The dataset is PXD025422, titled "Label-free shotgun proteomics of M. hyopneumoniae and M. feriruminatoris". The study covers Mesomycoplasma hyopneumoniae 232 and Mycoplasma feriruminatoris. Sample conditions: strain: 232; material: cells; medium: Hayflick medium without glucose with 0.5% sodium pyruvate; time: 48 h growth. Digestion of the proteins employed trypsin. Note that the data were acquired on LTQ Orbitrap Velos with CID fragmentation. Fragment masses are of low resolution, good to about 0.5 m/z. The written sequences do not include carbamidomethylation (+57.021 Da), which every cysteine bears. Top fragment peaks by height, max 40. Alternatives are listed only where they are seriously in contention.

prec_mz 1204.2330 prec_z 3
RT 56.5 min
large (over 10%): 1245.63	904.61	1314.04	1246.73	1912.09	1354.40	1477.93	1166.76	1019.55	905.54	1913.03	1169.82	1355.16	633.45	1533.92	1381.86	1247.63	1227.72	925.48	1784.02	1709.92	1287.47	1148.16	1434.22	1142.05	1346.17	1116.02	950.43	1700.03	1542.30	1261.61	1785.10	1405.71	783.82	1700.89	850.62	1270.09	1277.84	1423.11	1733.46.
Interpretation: SPENTQSGALSQQIRGEQPQNDPEN(deam)GVDSQLSAK (confidence 85%)
Formula: C146H236N46O61
Error: -0.2 ppm
Protein: Large ribosomal subunit protein uL22 (rplV, Q601K9)
Species: Mesomycoplasma hyopneumoniae
Fragment matches: 1245.63 [y12]; 904.61 [y9]; 1314.04 [y24++]; 1246.73 [y12 isotope]; 1912.09 [b18]; 1354.40 [b25++]; 1477.93 [y28++]; 1019.55 [y10]; 905.54 [y9 isotope]; 1913.03 [b18 isotope]; 633.45 [y6]; 1227.72 [y12-H2O]; 1784.02 [b17]; 1434.22 [y27++]; 1142.05 [y21++]; 1700.03 [y16]; 1785.10 [b17 isotope]; 1405.71 [y26++]; 1700.89 [y16 isotope]; 850.62 [y16++]; 1270.09 [y23++]